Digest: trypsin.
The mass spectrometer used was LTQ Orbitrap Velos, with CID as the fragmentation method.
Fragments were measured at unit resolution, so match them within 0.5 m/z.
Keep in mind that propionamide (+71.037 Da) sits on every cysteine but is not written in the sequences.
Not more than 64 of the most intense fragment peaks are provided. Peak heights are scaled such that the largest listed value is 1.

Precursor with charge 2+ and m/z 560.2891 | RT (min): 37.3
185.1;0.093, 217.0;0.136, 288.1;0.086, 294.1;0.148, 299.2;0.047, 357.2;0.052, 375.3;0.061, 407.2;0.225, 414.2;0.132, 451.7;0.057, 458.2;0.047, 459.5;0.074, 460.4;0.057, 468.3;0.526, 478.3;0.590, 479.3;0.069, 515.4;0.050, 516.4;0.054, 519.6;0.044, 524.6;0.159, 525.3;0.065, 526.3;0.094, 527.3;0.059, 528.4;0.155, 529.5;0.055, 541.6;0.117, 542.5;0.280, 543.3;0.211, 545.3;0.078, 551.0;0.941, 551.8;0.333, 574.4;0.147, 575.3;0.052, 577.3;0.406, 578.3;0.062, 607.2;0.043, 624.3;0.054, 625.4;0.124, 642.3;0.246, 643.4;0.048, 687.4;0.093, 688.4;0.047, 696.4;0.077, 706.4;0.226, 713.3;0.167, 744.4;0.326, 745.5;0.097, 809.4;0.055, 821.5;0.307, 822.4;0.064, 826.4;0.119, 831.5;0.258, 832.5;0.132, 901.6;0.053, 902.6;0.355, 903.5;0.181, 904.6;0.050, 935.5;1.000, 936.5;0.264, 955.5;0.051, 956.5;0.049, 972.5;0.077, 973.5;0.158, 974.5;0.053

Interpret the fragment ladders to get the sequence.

Converting the precursor at m/z 560.2891 (2+) to neutral mass gives 1118.564 Da.

With water plus a proton (19.018) as the starting point, the y ladder from the C-terminus reads:
y2 294.1: +275.1 = perhaps C(+71.04) + T, or F + K/Q, or K/Q + M(+15.99) (order unknown)
y3 407.2: +113.1 = L/I
y4 478.3: +71.1 = A
y5 577.3: +99.0 = V
y6 706.4: +129.1 = E
y7 821.5: +115.1 = D
y8 935.5: +114.0 = N
Mass difference, last y ion to MH+: 184.1 = perhaps A + L/I, or P + S (order unknown)

b series, read from the N-terminus, beginning at a proton (1.007):
b2 185.1: +184.1 = perhaps A + L/I, or P + S (order unknown)
b3 299.2: +114.1 = N
b4 414.2: +115.0 = D
b5 543.3: +129.1 = E
b6 642.3: +99.0 = V
b7 713.3: +71.0 = A
b8 826.4: +113.1 = L/I
b9 973.5: +147.1 = perhaps F, or M(+15.99)
Taking water and the last b ion from MH+ leaves 128.1 = K/Q

These steps get as far as [184.1 Da]NDEVAL[147.1 Da](K/Q), leaving the gaps open. Mass does not tell L from I, so L stands for either.

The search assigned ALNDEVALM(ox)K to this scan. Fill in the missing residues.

- AL: calculated 184.121, observed 184.1
- M(ox): calculated 147.035, observed 147.1
Total: 1118.564 Da calculated, 1118.564 Da from the precursor.

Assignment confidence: 99%
Assignments:
185.1	b2
294.1	y2
299.2	b3
407.2	y3
414.2	b4
468.3	y8²⁺
478.3	y4
479.3	y4 M+1
525.3	b5-H2O
526.3	b5-NH3
543.3	b5
551.0	parent-H2O²⁺
577.3	y5
578.3	y5 M+1
624.3	b6-H2O
625.4	b6-NH3
642.3	b6
643.4	b6 M+1
696.4	b7-NH3
706.4	y6
713.3	b7
809.4	b8-NH3
821.5	y7
822.4	y7 M+1
826.4	b8
935.5	y8
936.5	y8 M+1
955.5	b9-H2O
973.5	b9
974.5	b9 M+1